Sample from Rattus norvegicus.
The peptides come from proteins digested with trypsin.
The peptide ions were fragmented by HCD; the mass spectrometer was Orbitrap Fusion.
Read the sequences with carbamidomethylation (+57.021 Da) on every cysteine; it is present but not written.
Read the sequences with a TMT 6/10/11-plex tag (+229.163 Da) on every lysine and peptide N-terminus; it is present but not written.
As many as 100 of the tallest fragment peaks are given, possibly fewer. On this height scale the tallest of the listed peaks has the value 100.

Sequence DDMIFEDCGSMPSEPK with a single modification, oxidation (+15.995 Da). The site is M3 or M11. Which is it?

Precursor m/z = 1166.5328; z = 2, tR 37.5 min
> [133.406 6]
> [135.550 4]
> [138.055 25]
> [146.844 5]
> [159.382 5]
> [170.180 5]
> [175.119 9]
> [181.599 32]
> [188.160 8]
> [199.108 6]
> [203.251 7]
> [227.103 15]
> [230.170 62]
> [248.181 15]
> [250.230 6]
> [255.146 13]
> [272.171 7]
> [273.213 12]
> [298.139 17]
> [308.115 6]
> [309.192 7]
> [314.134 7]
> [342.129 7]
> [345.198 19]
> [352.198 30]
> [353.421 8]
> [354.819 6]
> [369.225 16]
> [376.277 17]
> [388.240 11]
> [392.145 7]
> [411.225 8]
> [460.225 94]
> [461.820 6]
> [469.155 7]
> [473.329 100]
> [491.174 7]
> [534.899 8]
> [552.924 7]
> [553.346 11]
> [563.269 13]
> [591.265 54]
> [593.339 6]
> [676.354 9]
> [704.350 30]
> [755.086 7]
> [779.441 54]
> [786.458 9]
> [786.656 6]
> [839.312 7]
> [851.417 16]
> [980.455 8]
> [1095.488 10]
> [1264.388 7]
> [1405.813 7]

With the modification on M11 there is a fit to b3 at 591.265, b4 at 704.350 and b5 at 851.417; with it on M3 there is not. With the modification at M11, the peptide reads DDMIFEDCGSM[+15.9949]PSEPK.

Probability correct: 99%
Labelled peaks:
| m/z | ion |
|---|---|
| 376.277 | y1 |
| 473.329 | y2 |
| 786.458 | y5 |
| 345.198 | b1 |
| 460.225 | b2 |
| 591.265 | b3 |
| 704.350 | b4 |
| 851.417 | b5 |
| 980.455 | b6 |
| 1095.488 | b7 |
| 563.269 | a3 |
| 676.354 | a4 |
| 199.108 | int. EP-CO |
| 227.103 | int. EP |
| 314.134 | int. PSE |
| 392.145 | int. FED |
| 230.170 | cleaved tag |